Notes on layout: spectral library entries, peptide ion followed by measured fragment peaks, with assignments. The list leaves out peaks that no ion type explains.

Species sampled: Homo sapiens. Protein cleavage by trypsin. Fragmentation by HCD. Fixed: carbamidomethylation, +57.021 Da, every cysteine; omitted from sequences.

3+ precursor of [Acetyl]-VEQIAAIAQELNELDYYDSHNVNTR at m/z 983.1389
214.155	25	int(QI-CO)
229.119	56	int(LD)
240.098	29	int(EQ-H2O)
242.150	110	int(QI)
243.134	219	a2
244.094	29	int(NE)
253.118	205	b2-H2O
256.165	101	int(IAA)
258.107	94	int(EQ)
271.129	341	b2
276.168	71	y2
313.188	90	int(QIA)
327.203	53	int(AAIA)
329.146	96	int(AQE)
357.176	107	int(ELN)
371.191	109	a3
381.175	136	b3-H2O
384.226	65	int(QIAA)
390.210	172	y3
399.187	999	b3
470.258	26	int(LNEL)
484.276	25	a4
489.282	102	y4
495.254	28	b4-NH3
512.271	330	b4
566.288	31	b5-NH3
583.309	339	b5
603.322	173	y5
637.321	25	b6-NH3
654.344	266	b6
740.383	134	y6
827.411	366	y7
926.919	53	y15 2+
942.439	224	y8
991.459	61	y16 2+
1046.970	94	y17-NH3 2+
1055.473	66	y17 2+
1082.489	26	y18-NH3 2+
1091.000	129	y18 2+
1091.495	195	y18 2+ 13C
1105.502	262	y9
1147.543	77	y19 2+
1174.552	25	y20-NH3 2+
1183.046	85	y20 2+
1218.575	132	y21 2+
1266.600	54	y22-NH3 2+
1268.564	327	y10
1366.563	55	y11-NH3
1383.594	365	y11
1403.688	93	y24 2+
1479.639	26	y12-NH3
1496.668	235	y12
1625.726	115	y13
1722.750	47	y14-NH3
1739.765	185	y14
1852.829	100	y15
1981.879	59	y16
Probability correct: 0.99

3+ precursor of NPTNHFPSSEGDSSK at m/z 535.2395
110.072	119	immonium H
120.082	672	immonium F
129.103	84	y1-H2O
130.087	51	y1-NH3
147.113	86	y1
157.098	90	int(PS-CO)
167.082	48	int(PS-H2O)
184.109	81	a2
185.093	75	int(PS)
195.077	121	b2-NH3
212.104	90	b2
217.083	62	int(SE)
234.146	99	y2
252.110	87	int(NH)
282.631	49	b5 2+
321.178	322	y3
335.147	64	int(TNH-H2O)
353.160	176	int(TNH)
355.157	50	y7 2+
356.165	49	b6 2+
396.179	166	b7-NH3 2+
399.179	62	int(NHF)
401.171	94	int(PSSE)
436.207	79	y4
438.193	73	y9-H2O 2+
447.198	941	y9 2+
450.212	153	int(PTNH)
493.228	682	y5
497.226	307	y14 3+
497.559	311	y14 3+ 13C
500.226	87	int(TNHF)
520.731	105	y10 2+
529.231	61	p-H2O 3+
546.246	63	b5-H2O
547.231	77	b5-NH3
564.256	226	b5
573.219	100	int(PSSEGD)
589.263	66	y11 2+
597.281	130	int(PTNHF)
604.260	93	y6-H2O
622.270	321	y6
646.285	91	y12 2+
677.274	67	b13-NH3 2+
687.802	46	y13-H2O 2+
688.299	71	y13-NH3 2+
691.292	73	y7-H2O
694.298	73	b6-NH3
696.806	144	y13 2+
709.302	625	y7
711.321	124	b6
736.818	54	y14-NH3 2+
745.335	149	y14 2+
778.324	94	y8-H2O
796.335	483	y8
875.378	114	y9-H2O
893.388	999	y9
1040.459	110	y10
Probability correct: 0.99

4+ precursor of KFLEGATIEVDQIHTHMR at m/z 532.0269
110.071	193	immonium H
120.081	191	immonium F
175.119	449	y1
276.169	99	b2
306.160	160	y2
343.162	152	int(VDQ)
389.256	98	b3
443.218	434	y3
544.266	623	y4
575.315	159	b5
628.342	146	b6-H2O
633.311	363	y10 2+
646.355	821	b6
681.322	935	y5
729.397	895	b7-H2O
747.405	999	b7
794.402	293	y6
860.490	142	b8
1037.505	127	y8
Probability correct: 0.99